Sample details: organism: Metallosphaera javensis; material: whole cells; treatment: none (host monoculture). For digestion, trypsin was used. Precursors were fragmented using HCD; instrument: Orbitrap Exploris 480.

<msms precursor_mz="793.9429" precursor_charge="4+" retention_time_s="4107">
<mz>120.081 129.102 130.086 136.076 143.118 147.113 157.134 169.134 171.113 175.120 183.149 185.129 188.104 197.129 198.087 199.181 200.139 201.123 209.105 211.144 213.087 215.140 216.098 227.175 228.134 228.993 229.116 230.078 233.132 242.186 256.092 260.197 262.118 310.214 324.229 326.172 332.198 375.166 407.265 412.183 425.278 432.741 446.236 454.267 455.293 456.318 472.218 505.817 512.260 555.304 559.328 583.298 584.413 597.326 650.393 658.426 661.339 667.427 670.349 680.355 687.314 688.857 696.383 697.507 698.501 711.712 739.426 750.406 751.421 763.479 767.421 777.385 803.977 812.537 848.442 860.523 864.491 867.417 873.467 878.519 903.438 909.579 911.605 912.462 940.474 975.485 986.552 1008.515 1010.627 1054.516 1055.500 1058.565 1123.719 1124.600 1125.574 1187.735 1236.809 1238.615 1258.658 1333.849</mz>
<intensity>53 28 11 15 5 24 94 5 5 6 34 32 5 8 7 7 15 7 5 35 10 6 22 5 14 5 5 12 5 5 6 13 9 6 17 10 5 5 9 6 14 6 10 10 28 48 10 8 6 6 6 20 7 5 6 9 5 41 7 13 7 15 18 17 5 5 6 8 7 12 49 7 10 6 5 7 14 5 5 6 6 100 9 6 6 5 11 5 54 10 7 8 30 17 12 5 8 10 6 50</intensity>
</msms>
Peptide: AIFNIHAPPYNTNLDSAPLLTPDLKPVIK
Conf.: 0.99
Chemical formula: C148H234N36O41; Bond coverage: 21 of 28; Observed mass: 3171.742 Da
Assignments: 909.579 [y8] | 157.134 [a2] | 1010.627 [y9] | 120.081 [imm. F] | 1333.849 [y12] | 767.421 [b7] | 456.318 [y4] | 667.427 [y12++] | 211.144 [int PL] | 183.149 [int PL-CO] | 185.129 [b2] | 1123.719 [y10] | 455.293 [y8++] | 129.102 [y1-H2O] | 147.113 [y1] | 216.098 [int NT] | 696.383 [b6] | 1124.600 [b10] | 697.507 [y6] | 324.229 [int PLL] | 200.139 [int NI-CO] | 136.076 [imm. Y] | 228.134 [int NI] | 425.278 [int PLLT] | 260.197 [y2] | 130.086 [y1-NH3] | 803.977 [y15++] | 454.267 [int PDLK] | 472.218 [int PPYN] | 326.172 [int PDL] | 213.087 [int PD] | 446.236 [b4] | 658.426 [y12-H2O++] | 262.118 [int FN] | 197.129 [int PV] | 1236.809 [y11] | 505.817 [y9++] | 198.087 [int NT-H2O] | 860.523 [y16++] | 199.181 [int LL-CO] | 584.413 [y5] | 687.314 [int PPYNTN] | 670.349 [b12++] | 215.140 [int LT] | 739.426 [a7] | 512.260 [int FNIH] | 559.328 [b5] | 310.214 [int PVI] | 432.741 [b8++] | 650.393 [int PDLKPV] | 661.339 [b12-H2O++] | 227.175 [int LL] | 209.105 [int HA] | 242.186 [y2-H2O] | 169.134 [int PV-CO] | 332.198 [b3] | 375.166 [int PYN] | 188.104 [int NT-CO]